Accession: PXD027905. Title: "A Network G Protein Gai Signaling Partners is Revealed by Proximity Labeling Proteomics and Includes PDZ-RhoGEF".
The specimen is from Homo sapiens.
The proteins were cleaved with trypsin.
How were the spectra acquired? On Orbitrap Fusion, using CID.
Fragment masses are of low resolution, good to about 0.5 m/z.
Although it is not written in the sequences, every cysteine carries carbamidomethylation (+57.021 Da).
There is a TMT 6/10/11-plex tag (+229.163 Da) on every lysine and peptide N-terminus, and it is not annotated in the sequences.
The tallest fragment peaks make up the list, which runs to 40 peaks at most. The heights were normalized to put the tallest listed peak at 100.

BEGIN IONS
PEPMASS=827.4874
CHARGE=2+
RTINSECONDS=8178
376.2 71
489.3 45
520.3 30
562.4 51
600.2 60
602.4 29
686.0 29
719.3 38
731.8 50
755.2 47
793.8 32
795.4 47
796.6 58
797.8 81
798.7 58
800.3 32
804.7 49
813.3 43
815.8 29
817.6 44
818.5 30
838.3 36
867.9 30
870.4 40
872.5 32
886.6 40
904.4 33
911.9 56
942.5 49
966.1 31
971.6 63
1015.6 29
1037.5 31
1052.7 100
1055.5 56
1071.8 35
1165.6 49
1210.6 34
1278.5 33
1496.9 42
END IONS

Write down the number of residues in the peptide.
Length: 10 residues.

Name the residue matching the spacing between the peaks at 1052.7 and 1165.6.
Observed 112.9, residue mass 113.1, matched to leucine or isoleucine (L/I).

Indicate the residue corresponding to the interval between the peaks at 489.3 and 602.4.
A difference of 113.1 is observed; it matches leucine or isoleucine (L/I), residue mass 113.1.

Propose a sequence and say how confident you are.
TLGCYVEILK
Probability correct: 0.98

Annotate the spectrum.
{"376.2": "y1", "489.3": "y2", "602.4": "y3", "1052.7": "b7", "1165.6": "b8", "1210.6": "y8"}

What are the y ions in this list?
y1, y2, y3 and y8.

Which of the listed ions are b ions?
b7 and b8.

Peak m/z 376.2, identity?
The signal at m/z 376.2 corresponds to y1, namely the last residue (K), charge 1+.

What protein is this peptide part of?
C-Maf-inducing protein (CMIP, Q8IY22), residues 452 to 461.